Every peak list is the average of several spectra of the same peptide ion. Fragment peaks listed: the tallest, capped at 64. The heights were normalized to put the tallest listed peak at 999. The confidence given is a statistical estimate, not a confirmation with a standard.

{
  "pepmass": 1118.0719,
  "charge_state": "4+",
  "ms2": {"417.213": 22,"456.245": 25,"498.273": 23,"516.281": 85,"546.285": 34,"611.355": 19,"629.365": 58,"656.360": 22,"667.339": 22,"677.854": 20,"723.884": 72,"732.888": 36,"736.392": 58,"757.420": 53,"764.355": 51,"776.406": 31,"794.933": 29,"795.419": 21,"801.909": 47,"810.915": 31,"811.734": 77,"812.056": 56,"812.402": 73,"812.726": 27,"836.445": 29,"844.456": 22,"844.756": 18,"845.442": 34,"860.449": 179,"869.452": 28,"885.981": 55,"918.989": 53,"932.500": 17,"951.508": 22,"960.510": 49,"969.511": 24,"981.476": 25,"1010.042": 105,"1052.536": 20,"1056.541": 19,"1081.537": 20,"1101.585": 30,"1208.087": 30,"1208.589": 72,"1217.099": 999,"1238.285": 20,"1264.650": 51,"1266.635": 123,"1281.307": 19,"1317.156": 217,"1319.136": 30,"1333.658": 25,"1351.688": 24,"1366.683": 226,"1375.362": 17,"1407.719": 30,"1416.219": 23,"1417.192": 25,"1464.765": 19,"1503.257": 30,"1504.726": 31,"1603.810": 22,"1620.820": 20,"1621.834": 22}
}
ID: TFPAVLQSSGLYSLSSVVTVPSSSLGTQTYIC(cam)NVNHKPSNTK
Assignment confidence: 0.90
Modifications: carbamidomethylation on C32; Formula: C196H314N52O65S; Monoisotopic mass: 4468.2584 Da; Explained intensity: 68%; Cleavages seen: 19 of 41
Peak labels: 417.213 [b4]; 498.273 [b5-H2O]; 516.281 [b5]; 546.285 [y5]; 611.355 [b6-H2O]; 629.365 [b6]; 757.420 [b7]; 811.734 [y22^3+]; 812.056 [y22^3+ iso1]; 812.402 [y22^3+ iso2]; 812.726 [y22^3+ iso3]; 844.456 [b8]; 844.756 [y23^3+]; 981.476 [y17^2+]; 1081.537 [y19^2+]; 1101.585 [b11]; 1208.087 [y22-H2O^2+]; 1208.589 [y22-NH3^2+]; 1217.099 [y22^2+]; 1238.285 [y35^3+]; 1264.650 [b12]; 1266.635 [y23^2+]; 1317.156 [y24^2+]; 1333.658 [b13-H2O]; 1351.688 [b13]; 1366.683 [y25^2+]; 1375.362 [y39^3+]; 1407.719 [y40^3+]; 1416.219 [y26^2+]; 1464.765 [b14]; 1503.257 [y28^2+]; 1620.820 [b16-H2O]; 1621.834 [b16-NH3]

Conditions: Note that fragmentation was by HCD.